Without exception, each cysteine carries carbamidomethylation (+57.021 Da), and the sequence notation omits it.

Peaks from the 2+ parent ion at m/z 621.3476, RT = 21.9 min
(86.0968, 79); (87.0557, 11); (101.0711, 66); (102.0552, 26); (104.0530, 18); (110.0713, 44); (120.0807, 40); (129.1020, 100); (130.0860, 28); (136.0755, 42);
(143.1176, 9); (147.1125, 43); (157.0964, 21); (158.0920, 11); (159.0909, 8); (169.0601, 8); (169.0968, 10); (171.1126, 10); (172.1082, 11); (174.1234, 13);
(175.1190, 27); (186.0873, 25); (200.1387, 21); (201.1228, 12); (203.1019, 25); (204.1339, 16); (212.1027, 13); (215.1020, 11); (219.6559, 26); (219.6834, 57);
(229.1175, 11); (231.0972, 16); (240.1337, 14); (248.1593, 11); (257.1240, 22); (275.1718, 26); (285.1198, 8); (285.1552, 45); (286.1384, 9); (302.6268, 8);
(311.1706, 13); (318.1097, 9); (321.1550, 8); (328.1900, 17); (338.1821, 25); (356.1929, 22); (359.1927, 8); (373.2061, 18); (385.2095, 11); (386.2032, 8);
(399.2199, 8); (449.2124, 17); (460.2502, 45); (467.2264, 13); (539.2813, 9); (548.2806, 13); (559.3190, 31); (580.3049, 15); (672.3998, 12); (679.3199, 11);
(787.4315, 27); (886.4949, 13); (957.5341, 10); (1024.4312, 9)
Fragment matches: Imm-L/I (86.0968), Imm-Q (101.0711), a2 (129.1020), y1-NH3 (130.0860), internal-AV-CO (143.1176), y1 (147.1125), b2 (157.0964), internal-GQ-CO (158.0920), internal-AV (171.1126), internal-GQ (186.0873), internal-DI-CO (201.1228), y2 (204.1339), internal-VD (215.1020), internal-DI (229.1175), internal-GQA (257.1240), y3 (275.1718), b3 (285.1552), internal-AVD (286.1384), y7-NH3^2 (328.1900), b4-H2O (338.1821), b4 (356.1929), y8-H2O^2 (385.2095), y4-NH3 (386.2032), internal-AVDI (399.2199), y5 (460.2502), y6 (559.3190), y7 (672.3998), y8 (787.4315), y9 (886.4949), y10 (957.5341)
Assignment: VGQAVDIVGQAGK
Estimated probability: 99%
Elemental formula: C53H92N16O18
Calculated mass: 1240.6776 Da
Explained intensity: 56%
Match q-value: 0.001
Neutral mass: 1240.681 Da
Order not fixed by the main ion series: V1-G2, G9-Q10

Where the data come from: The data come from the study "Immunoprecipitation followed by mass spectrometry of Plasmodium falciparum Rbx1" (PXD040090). Sampled organism(s): Plasmodium falciparum 3D7. Recorded for this sample: genotype: episomal PfRbx1-myc expression; treatment: Myc-Trap immunoprecipitation; extract: anti-Myc immunoprecipitate eluate. For digestion, trypsin was used. Instrument: Q Exactive HF; fragmentation: HCD.